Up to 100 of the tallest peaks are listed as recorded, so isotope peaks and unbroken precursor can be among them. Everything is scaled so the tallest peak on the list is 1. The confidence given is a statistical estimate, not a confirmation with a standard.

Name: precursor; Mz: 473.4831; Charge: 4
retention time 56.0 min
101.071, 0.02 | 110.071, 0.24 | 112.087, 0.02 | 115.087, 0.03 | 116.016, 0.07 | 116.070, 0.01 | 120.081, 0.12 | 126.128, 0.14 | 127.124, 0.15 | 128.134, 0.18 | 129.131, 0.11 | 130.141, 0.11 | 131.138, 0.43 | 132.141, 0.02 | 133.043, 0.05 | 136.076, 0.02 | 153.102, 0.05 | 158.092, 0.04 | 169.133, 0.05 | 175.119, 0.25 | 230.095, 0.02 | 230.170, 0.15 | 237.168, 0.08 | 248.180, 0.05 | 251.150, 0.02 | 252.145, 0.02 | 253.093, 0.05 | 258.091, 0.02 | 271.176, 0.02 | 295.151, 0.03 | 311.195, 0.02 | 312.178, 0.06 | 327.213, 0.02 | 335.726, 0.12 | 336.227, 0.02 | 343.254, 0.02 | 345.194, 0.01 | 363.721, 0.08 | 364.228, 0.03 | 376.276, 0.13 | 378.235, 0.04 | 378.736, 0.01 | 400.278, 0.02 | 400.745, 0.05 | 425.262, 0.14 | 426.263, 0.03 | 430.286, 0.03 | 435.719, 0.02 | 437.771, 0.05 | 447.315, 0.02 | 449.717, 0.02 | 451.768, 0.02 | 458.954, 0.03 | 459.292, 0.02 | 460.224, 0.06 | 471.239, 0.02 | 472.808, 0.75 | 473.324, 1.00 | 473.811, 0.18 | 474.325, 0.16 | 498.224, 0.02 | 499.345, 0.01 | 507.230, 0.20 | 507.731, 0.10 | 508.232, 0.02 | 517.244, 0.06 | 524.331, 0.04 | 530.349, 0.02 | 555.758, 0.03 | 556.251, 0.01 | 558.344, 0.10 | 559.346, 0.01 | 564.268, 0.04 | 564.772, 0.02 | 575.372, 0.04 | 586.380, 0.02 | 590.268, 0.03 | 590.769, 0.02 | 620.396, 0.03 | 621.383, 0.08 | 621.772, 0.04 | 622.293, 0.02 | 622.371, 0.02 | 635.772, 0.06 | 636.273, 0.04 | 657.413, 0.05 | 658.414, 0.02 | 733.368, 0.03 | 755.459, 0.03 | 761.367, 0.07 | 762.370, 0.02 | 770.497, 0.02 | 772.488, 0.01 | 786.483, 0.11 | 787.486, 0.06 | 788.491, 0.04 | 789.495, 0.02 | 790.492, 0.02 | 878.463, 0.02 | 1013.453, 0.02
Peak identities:
175.119  y1 +R
312.178  y2 +H
425.262  y3 +I
524.331  y4 +V
621.383  y5 +P
311.195  y5^2
878.463  y7 +PC[+57.0215]
345.194  b1 +[+229.1629]-D
460.224  b2 +D
517.244  b3 +G
761.367  b5 +PF
449.717  b6^2 +H
1013.453  b7 +D
507.230  b7^2
555.758  b8^2 +P
635.772  b9^2 +C[+57.0215]
158.092  y1-NH3
295.151  y2-NH3
498.224  b7-H2O^2
733.368  a5
230.095  int PC[+57.0215]-CO
251.150  int IH
253.093  int HD
258.091  int PC[+57.0215]
110.071  imm(H)
112.087  imm(R-NH3)
120.081  imm(F)
133.043  imm(C(cam))
230.170  cleaved tag
126.128  reporter ion
127.124  reporter ion
128.134  reporter ion
129.131  reporter ion
130.141  reporter ion
131.138  reporter ion
132.141  reporter ion M+1
426.263  y3 M+1
507.731  b7^2 M+1
508.232  b7^2 M+2
636.273  b9^2 M+1
762.370  b5 M+1
Best candidate: [+229.1629]-DDGPFHDPC[+57.0215]PVIHR
Confidence: 99%
Formula: C80[13C]4H124N23[15N]O24S
Mass error: -0.7 ppm
Bonds covered: 12 of 13
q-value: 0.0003
Observed mass: 1889.903 Da
Residues the ladder does not order: P4-F5

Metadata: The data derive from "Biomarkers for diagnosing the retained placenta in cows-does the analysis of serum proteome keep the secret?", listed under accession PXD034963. The sample material stems from Bos taurus. Recorded for this sample: material: serum; time: 12-24 h after calving; mixed groups: retained placenta and physiologic puerperium samples plus pooled internal standard. Digestion of the proteins employed trypsin. The spectra were recorded on Q Exactive.